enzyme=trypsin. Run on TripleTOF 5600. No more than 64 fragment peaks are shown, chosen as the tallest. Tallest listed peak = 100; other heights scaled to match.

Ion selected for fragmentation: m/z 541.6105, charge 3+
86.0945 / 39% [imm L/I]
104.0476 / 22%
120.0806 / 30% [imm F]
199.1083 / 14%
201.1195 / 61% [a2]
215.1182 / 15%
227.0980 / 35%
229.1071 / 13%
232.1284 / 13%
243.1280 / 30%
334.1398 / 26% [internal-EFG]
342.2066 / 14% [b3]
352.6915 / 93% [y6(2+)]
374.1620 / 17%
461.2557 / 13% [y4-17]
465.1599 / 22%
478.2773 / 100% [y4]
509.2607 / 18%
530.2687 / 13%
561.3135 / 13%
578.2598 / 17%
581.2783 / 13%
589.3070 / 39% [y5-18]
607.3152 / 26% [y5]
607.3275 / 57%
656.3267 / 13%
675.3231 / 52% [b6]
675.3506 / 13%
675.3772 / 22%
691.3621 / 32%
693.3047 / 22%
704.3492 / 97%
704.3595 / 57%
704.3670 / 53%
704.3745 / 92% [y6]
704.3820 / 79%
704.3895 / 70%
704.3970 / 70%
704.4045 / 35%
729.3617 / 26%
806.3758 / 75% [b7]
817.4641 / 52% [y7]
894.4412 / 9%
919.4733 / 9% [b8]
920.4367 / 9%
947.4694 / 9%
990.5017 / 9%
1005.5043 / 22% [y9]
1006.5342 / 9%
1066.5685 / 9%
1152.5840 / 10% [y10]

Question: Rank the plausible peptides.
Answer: DLIEFGMIPEFVGR
Confidence: almost certain
Close rivals: nothing close

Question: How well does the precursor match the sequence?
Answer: Against the calculated m/z of 541.6131, the error is -4.8 ppm.

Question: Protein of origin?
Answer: ATP-dependent clpX-like chaperone, mitochondrial (CLPX, O76031), residues 486 to 499.